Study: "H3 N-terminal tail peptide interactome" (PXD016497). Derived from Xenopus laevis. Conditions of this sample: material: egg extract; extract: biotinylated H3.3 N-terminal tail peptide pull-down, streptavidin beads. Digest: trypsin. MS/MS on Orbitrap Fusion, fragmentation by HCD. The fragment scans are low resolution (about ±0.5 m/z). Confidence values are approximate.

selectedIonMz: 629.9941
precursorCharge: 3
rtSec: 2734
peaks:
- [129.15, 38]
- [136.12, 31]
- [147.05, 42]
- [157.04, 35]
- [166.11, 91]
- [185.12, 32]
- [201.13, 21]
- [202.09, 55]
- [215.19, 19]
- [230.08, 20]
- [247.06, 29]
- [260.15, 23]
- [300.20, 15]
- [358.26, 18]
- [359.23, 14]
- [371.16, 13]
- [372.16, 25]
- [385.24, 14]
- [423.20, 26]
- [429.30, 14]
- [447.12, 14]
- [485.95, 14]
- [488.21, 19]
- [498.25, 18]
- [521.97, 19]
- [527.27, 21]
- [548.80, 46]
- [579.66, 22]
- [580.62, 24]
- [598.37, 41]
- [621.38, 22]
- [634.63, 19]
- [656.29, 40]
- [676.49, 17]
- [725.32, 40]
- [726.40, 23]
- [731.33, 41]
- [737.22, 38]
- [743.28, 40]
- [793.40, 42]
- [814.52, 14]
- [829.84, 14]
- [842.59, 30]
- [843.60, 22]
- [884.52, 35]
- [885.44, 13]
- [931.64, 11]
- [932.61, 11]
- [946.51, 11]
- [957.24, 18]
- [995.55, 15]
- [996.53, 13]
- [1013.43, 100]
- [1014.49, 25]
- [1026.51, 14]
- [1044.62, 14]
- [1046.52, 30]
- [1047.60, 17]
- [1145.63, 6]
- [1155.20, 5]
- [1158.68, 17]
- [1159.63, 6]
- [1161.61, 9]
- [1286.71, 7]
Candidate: RQLEESVDSLNEELVK (confidence 99%)
PTMs: none
Formula: C79H134N22O31
Precursor mass error: +1.0 ppm
Bond coverage: 8 of 15
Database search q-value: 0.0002
Residues whose order the peaks leave open: R1-E4, D8-L10, N11-E12, L14-V15
Peak identities:
147.05 → y1
359.23 → y3
488.21 → y4
731.33 → y6
1046.52 → y9
1145.63 → y10
527.27 → b4
656.29 → b5
743.28 → b6
372.16 → b6++
579.66 → b10++
725.32 → b6-H2O
129.15 → a1 or y1-H2O
726.40 → b6-H2O M+1
1047.60 → y9 M+1